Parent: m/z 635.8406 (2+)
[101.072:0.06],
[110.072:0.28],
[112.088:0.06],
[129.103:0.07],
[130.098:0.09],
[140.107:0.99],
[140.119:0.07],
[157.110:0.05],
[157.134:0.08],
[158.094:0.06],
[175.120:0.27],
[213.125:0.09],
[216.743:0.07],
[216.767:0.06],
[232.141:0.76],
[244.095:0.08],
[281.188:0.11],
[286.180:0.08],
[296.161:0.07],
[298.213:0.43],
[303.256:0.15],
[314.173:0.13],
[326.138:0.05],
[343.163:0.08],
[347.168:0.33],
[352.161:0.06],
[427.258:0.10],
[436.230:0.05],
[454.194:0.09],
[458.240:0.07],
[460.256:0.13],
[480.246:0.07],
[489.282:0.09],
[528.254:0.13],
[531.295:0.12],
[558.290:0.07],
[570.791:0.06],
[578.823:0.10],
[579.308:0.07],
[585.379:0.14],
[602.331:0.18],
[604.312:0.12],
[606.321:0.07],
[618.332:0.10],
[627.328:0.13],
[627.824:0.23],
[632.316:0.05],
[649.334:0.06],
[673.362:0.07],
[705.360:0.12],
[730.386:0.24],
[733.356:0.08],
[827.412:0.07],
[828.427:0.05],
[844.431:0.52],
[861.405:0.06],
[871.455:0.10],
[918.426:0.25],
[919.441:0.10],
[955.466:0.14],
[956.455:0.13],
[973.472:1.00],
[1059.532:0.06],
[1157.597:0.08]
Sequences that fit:
  IK[Propionyl]ENGAAALDGR (0.90)
Calculated mass: 1269.6677 Da
Error: -0.8 ppm
Explained intensity: 55%
Backbone bonds with an ion: 11 of 11
Protein match: Synaptojanin-2-binding protein (SYNJ2BP, P57105)
Protein positions: 47-58
Species: Homo sapiens
Fragment annotation: 112.088 is imm. R-NH3; 157.110 is y1-H2O; 158.094 is y1-NH3; 175.120 is y1; 232.141 is y2; 244.095 is int. EN; 281.188 is b2-NH3; 286.180 is int. K[Propionyl]E-CO; 296.161 is int. K[Propionyl]E-H2O; 298.213 is b2; 314.173 is int. K[Propionyl]E; 347.168 is y3; 427.258 is b3; 460.256 is y4; 531.295 is y5; 570.791 is y11-NH3 2+; 579.308 is y11 2+; 602.331 is y6; 627.328 is p-NH3 2+; 673.362 is y7; 730.386 is y8; 827.412 is y9-NH3; 844.431 is y9; 955.466 is y10-H2O; 956.455 is y10-NH3; 973.472 is y10; 1157.597 is y11

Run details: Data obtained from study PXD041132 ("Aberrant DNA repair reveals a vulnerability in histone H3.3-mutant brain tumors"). Sampled organism(s): Homo sapiens. Conditions of this sample: strain: U2OS; material: cells (histone gel bands from total extract). Digested with trypsin. Fragmentation by HCD; spectra measured on Q Exactive HF.